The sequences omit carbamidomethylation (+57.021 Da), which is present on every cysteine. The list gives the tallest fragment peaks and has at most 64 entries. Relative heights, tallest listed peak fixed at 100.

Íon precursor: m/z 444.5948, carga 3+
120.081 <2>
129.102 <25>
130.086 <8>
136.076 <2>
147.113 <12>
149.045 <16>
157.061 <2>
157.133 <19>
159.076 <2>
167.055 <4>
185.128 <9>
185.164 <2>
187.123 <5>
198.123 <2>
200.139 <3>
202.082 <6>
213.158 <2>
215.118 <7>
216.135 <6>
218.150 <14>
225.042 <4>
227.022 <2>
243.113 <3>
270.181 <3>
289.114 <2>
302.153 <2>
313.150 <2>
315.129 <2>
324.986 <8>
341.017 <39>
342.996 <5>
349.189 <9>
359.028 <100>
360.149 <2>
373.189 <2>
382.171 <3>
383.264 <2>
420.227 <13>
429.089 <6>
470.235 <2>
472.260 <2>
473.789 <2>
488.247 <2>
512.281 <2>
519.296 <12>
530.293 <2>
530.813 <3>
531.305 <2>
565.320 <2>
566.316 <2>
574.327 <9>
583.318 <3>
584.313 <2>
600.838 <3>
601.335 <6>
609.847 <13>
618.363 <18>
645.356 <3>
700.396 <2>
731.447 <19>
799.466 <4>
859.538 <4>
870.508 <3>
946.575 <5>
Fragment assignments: 129.10 = y1-H2O+ | 731.45 = y7+ | 157.13 = a2+ | 618.36 = y6+ | 218.15 = y2+ | 420.23 = y4+ | 609.85 = y12++ | 519.30 = y5+ | 147.11 = y1+ | 349.19 = y3+ | 185.13 = b2+ | 574.33 = y11++ | 130.09 = y1-NH3+ | 601.34 = b6+ | 946.58 = y9+ | 859.54 = y8+ | 583.32 = b6-H2O+ | 600.84 = y12-H2O++ | 270.18 = VVA internal | 200.14 = y2-H2O+ | 530.81 = y10++ | 360.15 = ASNS internal | 302.15 = VAM internal | 373.19 = VAMA internal | 383.26 = IVVA internal | 289.11 = SNS internal | 565.32 = y11-H2O++ | 473.79 = y9++
ID: IASNSKIVVAMAK (0.99)
Modifications: none; Molecular formula: C58H106N16O17S; Mass error: -1.3 ppm; Intensity explained: 46%; Bond coverage: 12 of 12; Protein match: Enoyl-CoA hydratase, mitochondrial (ECHS1, P30084); Location: 229-241; Organism: Homo sapiens; Residues whose order the peaks leave open: none

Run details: The origin of the sample is Homo sapiens. Protease: trypsin. Fragmented by HCD.